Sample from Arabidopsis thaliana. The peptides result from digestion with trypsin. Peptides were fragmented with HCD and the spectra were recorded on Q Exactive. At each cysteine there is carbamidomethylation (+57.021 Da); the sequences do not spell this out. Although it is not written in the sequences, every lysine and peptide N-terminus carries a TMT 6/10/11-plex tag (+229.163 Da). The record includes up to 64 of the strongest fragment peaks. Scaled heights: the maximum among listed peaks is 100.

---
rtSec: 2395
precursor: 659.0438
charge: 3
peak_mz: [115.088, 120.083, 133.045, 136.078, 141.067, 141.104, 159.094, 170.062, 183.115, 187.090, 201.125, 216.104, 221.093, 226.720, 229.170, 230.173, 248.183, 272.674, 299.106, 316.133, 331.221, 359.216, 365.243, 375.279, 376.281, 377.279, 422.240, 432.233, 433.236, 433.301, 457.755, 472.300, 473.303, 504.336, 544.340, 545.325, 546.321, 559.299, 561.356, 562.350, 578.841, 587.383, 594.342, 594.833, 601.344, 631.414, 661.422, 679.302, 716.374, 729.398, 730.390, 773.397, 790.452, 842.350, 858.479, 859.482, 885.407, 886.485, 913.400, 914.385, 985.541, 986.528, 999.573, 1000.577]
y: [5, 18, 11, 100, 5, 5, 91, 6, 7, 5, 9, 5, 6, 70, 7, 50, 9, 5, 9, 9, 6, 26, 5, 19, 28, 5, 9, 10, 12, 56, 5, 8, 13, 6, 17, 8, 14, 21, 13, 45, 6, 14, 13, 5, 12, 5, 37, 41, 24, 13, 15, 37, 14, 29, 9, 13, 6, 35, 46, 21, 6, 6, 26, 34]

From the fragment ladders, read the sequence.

Precursor m/z 659.0438 at 3+ works out to 1974.110 Da neutral mass.

y series, reading in from the C-terminus, initial value water plus a proton (19.018):
y1 376.281: +357.263 = K(+229.16)
y2 433.301: +57.020 = G
y3 562.350: +129.049 = E
y4 661.422: +99.072 = V
y5 790.452: +129.030 = E
From the final y ion to the full peptide (MH+): 1184.66 = unidentified residues

b series read N-terminus first; origin at a proton (1.007):
b1 359.216: +358.209 = E with the terminal +229.16
b2 472.300: +113.084 = L/I
b3 601.344: +129.044 = E
b4 716.374: +115.030 = maybe D
b5 773.397: +57.023 = G
b6 886.485: +113.088 = L/I
b7 999.573: +113.088 = L/I

Across the two ladders, b 999.573 to the complement of y 790.452: 186.10 = W

So far the sequence reads ELE<115.030>GLLWEVEGK, with masses in place of the unread parts. L = Leu or Ile.

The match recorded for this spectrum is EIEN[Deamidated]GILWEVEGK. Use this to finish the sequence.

115.030 Da is N[Deamidated], whose residues add up to 115.027.
The whole peptide comes to 1974.072 Da, against 1974.110 measured.

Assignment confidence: confident, 99%
Peak identities:
ion	m/z
imm(W)	159.09
intact tag	230.17
y3-H2O 2+	272.67
a1	331.22
b1	359.22
y1	376.28
y1 isotope	377.28
y2	433.30
b2	472.30
y3-H2O	544.34
y7 2+	545.33
y3	562.35
b3	601.34
y4	661.42
b4	716.37
b5	773.40
y5	790.45
a6	858.48
b6	886.49
b7	999.57